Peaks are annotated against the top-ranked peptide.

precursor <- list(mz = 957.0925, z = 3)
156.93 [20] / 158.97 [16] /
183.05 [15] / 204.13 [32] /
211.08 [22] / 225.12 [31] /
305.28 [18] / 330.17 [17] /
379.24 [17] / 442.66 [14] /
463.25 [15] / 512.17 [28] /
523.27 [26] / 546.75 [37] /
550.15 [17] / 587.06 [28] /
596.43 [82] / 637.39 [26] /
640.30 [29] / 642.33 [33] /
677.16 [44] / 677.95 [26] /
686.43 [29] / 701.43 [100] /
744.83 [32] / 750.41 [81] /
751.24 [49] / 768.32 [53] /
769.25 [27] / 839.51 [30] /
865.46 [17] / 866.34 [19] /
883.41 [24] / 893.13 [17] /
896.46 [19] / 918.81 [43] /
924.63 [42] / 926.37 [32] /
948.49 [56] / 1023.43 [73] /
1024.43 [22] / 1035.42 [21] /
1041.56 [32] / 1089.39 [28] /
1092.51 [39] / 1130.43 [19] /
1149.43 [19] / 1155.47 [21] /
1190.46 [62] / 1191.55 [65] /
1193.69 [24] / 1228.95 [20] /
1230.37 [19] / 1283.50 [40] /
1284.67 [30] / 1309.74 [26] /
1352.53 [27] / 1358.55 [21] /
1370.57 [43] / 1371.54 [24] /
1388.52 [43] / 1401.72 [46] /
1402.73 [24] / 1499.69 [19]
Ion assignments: 204.13: y2+ +GK, 305.28: y3+ +T, 463.25: y5+ +SA, 550.15: y6+ +S, 637.39: y7+ +S, 839.51: y9+ +AM, 926.37: y10+ +S, 1023.43: y11+ +P, 1190.46: y12+ +S(ph), 1499.69: y15+ +PLV, 750.41: y15++, 1228.95: y25++, 225.12: b2+ +SH, 640.30: b7+, 883.41: b9+ +QD, 442.66: b9++, 1041.56: b11+ +TG, 1155.47: b12+ +N, 1283.50: b13+ +Q, 642.33: b13++, 1370.57: b14+ +S, 1092.51: y12-H3PO4+, 546.75: y12-H3PO4++, 1191.55: y13-H3PO4+, 596.43: y13-H3PO4++, 1401.72: y15-H3PO4+, 744.83: y16-H3PO4++, 866.34: b9-NH3+, 1352.53: b14-H2O+, 512.17: y11++ or b11-H2O++, 768.32: y8+ or b8+, 924.63: parent-H3PO4+++, 1284.67: b13+ 13C, 1371.54: b14+ 13C, 1402.73: y15-H3PO4+ 13C
Candidate: SHSTGGLQDTGNQSPLVS(ph)PSAMSSSATGK [high, 95%]
Modified residues: phosphorylation on S18
Elemental formula: C112H186N35O49PS
Theoretical neutral mass: 2868.2597 Da
Error: -1.4 ppm
Explained intensity: 60%
Cleavages seen: 17 of 28
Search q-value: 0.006
From protein: Neuron navigator 3 (Nav3, Q80TN7)
Location: 1449-1477
Observed mass: 2868.256 Da

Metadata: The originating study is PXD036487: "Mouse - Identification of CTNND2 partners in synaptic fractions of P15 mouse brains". Sampled organism(s): Mus musculus. For digestion, trypsin was used. Run on Orbitrap Fusion, fragmented with HCD. Fragments were measured at unit resolution, so match them within 0.5 m/z.